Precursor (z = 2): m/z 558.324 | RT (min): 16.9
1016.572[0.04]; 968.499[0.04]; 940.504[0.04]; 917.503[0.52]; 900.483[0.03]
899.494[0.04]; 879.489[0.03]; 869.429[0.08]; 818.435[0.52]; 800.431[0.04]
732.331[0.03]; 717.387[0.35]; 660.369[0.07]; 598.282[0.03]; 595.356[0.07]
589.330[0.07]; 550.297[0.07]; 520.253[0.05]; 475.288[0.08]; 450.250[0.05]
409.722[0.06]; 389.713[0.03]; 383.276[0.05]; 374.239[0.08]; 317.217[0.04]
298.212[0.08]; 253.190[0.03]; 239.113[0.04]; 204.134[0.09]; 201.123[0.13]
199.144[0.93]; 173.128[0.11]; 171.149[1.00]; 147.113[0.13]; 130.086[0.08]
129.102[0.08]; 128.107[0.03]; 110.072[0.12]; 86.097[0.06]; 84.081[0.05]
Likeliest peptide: VVVTGANTGIGK
Confidence in the match: very high
Elemental formula: C48H86N14O16 | Theoretical neutral mass: 1114.6346 Da | Backbone bonds with an ion: 11 of 11 | From protein: Retinol dehydrogenase 11 (RDH11, Q8TC12) | Position in protein: 44-55 | Organism: Homo sapiens | Observed mass: 1114.633 Da
Fragment assignments:
imm K-NH3: 84.081
imm L/I: 86.097
y(1)-H2O+: 129.102
y(1)-NH3+: 130.086
y(1)+: 147.113
a(2)+: 171.149
internal VT-CO: 173.128
b(2)+: 199.144
internal VT: 201.123
y(2)+: 204.134
b(3)+: 298.212
y(3)+: 317.217
y(4)+: 374.239
y(9)++: 409.722
y(10)-H2O++: 450.250
y(5)+: 475.288
y(6)+: 589.330
y(7)+: 660.369
y(8)+: 717.387
y(9)-H2O+: 800.431
y(9)+: 818.435
y(10)-H2O+: 899.494
y(10)-NH3+: 900.483
y(10)+: 917.503
y(11)+: 1016.572

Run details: Sample origin: Homo sapiens. Sample details: run type: fraction series; strain: Hep3B; material: cells; health: hepatocellular carcinoma; method: Q Exactive, data-dependent LC-MS/MS; fraction: fraction 5. Tandem mass spectra were obtained by HCD.